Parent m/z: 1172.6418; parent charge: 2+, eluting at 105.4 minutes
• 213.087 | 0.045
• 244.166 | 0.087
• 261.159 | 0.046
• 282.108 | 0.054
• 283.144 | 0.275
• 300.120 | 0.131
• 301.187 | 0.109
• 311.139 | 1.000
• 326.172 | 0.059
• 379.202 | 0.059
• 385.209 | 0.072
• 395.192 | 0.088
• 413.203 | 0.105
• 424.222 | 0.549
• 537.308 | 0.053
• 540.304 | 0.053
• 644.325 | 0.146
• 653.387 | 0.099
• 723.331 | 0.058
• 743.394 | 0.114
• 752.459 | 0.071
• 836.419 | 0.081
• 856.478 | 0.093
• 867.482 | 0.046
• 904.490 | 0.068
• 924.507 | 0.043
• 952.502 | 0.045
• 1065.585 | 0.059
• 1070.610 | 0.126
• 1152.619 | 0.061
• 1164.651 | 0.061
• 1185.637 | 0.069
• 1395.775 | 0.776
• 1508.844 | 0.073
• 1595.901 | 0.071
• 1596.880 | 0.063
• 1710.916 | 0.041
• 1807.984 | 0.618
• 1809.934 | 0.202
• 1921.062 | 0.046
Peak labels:
213.09 → int PD
244.17 → y2
261.16 → int FI
282.11 → int PDS-H2O
283.14 → a2
300.12 → int PDS
311.14 → b2
326.17 → int LPD
413.20 → y3-NH3
424.22 → b3
537.31 → b4
540.30 → int PLDTL
644.33 → y5
653.39 → int PLDTLL
743.39 → y6
836.42 → b7
856.48 → y7
904.49 → y16 2+
1070.61 → y9
1185.64 → y10
1395.78 → y12
1595.90 → y14
1710.92 → y15
1807.98 → y16
1921.06 → y17
Top hit: YFILPDSLPLDTLLVDVE(cam)PK (60%); alternatively YFILPDSLPLDTLLVD(cam)VEPK (15%); alternatively none of these (25%)
Observed mass: 2343.269 Da

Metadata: Source species: Homo sapiens. Sample details: material: anti-Flag immunoprecipitate from whole-cell lysate; extract: Flag affinity pull-down, SDS-PAGE gel bands. Proteolytic enzyme: trypsin. Instrument: Q Exactive HF, HCD.